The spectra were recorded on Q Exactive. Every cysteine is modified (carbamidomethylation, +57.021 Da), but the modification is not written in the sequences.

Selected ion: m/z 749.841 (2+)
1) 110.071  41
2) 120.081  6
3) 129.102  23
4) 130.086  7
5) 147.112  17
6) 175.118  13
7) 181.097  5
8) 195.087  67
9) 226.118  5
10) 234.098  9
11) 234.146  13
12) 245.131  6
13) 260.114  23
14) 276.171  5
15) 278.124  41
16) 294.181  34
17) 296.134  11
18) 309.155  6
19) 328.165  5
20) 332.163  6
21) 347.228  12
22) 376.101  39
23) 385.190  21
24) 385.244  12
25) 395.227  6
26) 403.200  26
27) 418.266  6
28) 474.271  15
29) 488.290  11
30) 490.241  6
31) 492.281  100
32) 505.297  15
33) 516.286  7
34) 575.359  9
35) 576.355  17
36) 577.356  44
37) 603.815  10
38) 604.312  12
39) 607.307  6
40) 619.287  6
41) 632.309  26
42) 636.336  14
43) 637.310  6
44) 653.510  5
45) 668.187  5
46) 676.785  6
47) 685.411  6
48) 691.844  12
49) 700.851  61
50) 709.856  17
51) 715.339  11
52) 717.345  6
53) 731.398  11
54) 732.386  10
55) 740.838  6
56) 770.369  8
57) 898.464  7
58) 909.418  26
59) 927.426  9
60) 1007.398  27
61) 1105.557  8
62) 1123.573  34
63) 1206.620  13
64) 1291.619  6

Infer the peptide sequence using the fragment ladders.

A precursor at m/z 749.841 with charge 2+ means a neutral mass of 1497.667 Da.

y series, read from the C-terminus, starting from water plus a proton (19.018):
y1 147.112: +128.094 = K
y2 294.181: +147.069 = F
y3 395.227: +101.046 = T
y4 492.281: +97.054 = P
y5 607.307: +115.026 = D
y6 770.369: +163.062 = Y
y7 898.464: +128.095 = K
y9 1123.573: +225.109 = perhaps P + Q (order unknown)
MH+ minus the last y ion: 375.10 = an unassigned stretch

From the N-terminus, the b series, with one proton (1.007) as its origin:
b2 195.087: +194.080 = perhaps G + H (order unknown)
b3 376.101: +181.014 = T(+79.97)
b(n) 1007.398: +631.297 = an unassigned stretch

Sequence with mass gaps: [194.080 Da]T[+79.9663][225.109 Da]KYDPTFK.

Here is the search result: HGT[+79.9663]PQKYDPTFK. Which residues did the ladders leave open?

194.080: HG, 194.080 by calculation
225.109: PQ, 225.111 by calculation
The whole peptide comes to 1497.665 Da, against 1497.667 measured.

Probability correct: 99%
Peak assignments: y1 at 147.112 | y2 at 294.181 | y3 at 395.227 | y4 at 492.281 | y5 at 607.307 | y6 at 770.369 | y7 at 898.464 | y9 at 1123.573 | b2 at 195.087 | b3 at 376.101 | b8 at 1007.398 | b11++ at 676.785 | y1-H2O at 129.102 | y1-NH3 at 130.086 | y2-H2O at 276.171 | y4-H2O at 474.271 | y9-H2O at 1105.557 | y10-H3PO4 at 1206.620 | y10-H3PO4++ at 603.815 | b3-H3PO4 at 278.124 | b8-H3PO4 at 909.418 | parent-H3PO4++ at 700.851 | parent-H2O++ at 740.838 | internal PQ at 226.118 | internal PQKYD at 632.309 | Imm-H at 110.071 | Imm-F at 120.081 | y10-H3PO4++ isotope at 604.312